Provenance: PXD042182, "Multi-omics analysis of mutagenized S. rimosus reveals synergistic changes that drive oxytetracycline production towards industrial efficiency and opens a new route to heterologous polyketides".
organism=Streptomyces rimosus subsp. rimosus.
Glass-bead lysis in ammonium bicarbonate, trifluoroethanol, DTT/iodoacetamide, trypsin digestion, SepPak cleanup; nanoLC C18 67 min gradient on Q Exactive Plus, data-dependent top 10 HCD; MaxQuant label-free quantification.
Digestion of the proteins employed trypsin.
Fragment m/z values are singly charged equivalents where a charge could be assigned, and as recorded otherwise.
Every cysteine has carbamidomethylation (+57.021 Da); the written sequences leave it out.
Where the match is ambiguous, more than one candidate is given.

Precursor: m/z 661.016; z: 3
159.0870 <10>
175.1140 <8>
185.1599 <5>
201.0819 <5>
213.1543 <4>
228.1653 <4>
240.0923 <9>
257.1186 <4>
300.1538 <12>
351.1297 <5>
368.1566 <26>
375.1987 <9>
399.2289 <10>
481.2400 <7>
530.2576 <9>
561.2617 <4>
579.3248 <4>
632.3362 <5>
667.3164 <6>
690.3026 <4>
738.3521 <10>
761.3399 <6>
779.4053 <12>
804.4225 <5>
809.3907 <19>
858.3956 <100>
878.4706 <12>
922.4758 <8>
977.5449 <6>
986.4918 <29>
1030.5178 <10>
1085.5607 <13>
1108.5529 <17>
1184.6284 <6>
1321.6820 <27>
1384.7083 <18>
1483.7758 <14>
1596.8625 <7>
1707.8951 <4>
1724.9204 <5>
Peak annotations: int. VAE = 300.1538, b3-NH3 = 368.1566, y3 = 375.1987, b4-NH3 = 481.2400, y5 = 561.2617, b5-H2O = 579.3248, y6 = 690.3026, y7 = 761.3399, b7-H2O = 779.4053, y8 = 858.3956, b8-H2O = 878.4706, b9-H2O = 977.5449, y9 = 986.4918, y10 = 1085.5607, y11 = 1184.6284, y13 = 1384.7083, y14 = 1483.7758, y15 = 1596.8625, y16-NH3 = 1707.8951, y16 = 1724.9204
Ranked matches:
1. QQQLVAEVVKPAEADAER [almost certain]
Elemental formula: C84H141N25O30
Theoretical neutral mass: 1980.0276 Da
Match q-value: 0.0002
Source protein: SPFH domain / Band 7 family protein (SRIMR7_17905, A0ABY3Z2F7)
Taxon: Streptomyces rimosus